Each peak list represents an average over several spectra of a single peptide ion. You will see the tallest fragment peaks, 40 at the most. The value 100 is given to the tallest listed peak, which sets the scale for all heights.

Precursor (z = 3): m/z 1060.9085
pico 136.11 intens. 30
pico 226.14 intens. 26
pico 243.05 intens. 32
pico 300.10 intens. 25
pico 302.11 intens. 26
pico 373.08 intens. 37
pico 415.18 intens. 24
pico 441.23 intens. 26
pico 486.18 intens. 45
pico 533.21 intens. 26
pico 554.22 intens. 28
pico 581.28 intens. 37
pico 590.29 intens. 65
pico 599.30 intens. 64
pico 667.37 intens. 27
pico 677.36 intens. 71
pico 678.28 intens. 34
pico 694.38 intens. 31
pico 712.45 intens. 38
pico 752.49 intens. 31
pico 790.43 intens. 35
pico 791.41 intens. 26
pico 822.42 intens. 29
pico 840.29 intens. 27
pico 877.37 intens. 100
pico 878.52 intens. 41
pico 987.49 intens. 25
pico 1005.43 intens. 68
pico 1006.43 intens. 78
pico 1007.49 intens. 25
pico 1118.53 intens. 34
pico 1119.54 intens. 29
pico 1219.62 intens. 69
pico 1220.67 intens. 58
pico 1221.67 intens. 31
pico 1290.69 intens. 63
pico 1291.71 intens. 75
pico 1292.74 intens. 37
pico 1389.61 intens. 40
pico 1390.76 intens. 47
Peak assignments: y5 = 533.21, y6 = 590.29, y7 = 677.36, y8 = 790.43, y9 = 877.37, y10 = 1005.43, y11 = 1118.53, y12 = 1219.62, y13 = 1290.69, y14 = 1389.61, y26(2+) = 1291.71, b4 = 373.08, b5 = 486.18, b6 = 599.30, b6(2+) = 300.10, b7 = 712.45, y4-NH3 = 415.18, y10-H2O = 987.49, b3-H2O = 226.14, b6-H2O = 581.28, b7-H2O = 694.38, b9-H2O = 822.42, b17(2+) or b9 = 840.29, y7 13C = 678.28, y9 13C = 878.52, y11 13C = 1119.54, y12 13C = 1220.67
Potential peptides:
1) ATAELLLGADN(deam)PVINQGLVATLQSLSGTGSLR: 0.50
2) ATAELLLGADNPVIN(deam)QGLVATLQSLSGTGSLR: 0.25
3) ATAELLLGADNPVINQ(deam)GLVATLQSLSGTGSLR: 0.15

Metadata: Sample organism: Zea mays. MS/MS fragmentation: HCD. MS2 resolution: low (0.5 m/z tolerance).